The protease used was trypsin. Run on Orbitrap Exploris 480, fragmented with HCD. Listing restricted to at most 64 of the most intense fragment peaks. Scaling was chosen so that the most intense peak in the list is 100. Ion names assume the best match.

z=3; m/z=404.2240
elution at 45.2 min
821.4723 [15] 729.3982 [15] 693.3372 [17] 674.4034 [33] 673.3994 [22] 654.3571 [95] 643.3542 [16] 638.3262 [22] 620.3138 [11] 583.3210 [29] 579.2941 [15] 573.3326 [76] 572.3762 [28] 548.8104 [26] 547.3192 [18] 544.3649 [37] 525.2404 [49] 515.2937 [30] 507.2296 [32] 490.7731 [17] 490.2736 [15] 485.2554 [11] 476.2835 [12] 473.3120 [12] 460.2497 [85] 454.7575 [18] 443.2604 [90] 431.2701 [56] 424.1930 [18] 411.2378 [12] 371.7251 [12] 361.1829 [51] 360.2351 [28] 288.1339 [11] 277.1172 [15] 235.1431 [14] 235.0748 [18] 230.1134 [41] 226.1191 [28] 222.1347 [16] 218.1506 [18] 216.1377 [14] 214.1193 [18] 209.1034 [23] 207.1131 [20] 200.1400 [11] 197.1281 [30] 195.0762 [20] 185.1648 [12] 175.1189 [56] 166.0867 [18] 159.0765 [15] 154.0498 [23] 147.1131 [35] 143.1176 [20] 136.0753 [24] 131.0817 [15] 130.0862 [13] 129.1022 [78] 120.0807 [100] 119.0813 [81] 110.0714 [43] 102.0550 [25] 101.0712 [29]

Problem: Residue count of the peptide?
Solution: Residue count: 11.

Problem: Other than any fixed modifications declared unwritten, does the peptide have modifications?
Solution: Modifications to report: none.

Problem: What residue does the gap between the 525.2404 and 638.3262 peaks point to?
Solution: The observed gap, 113.0858, agrees with the residue mass of leucine or isoleucine (L/I), 113.0841.

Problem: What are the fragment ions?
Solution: 175.1189 (y1 +R) | 361.1829 (y3 +GE) | 460.2497 (y4 +V) | 573.3326 (y5 +L) | 209.1034 (b2 +HA) | 424.1930 (b4 +SQ) | 525.2404 (b5 +T) | 638.3262 (b6 +L) | 507.2296 (b5-18) | 620.3138 (b6-18) | 101.0712 (imm(Q)) | 102.0550 (imm(E)) | 110.0714 (imm(H))

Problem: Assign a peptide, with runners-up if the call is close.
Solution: HASQTLLVGER
Confidence: 0.99
Close rivals: none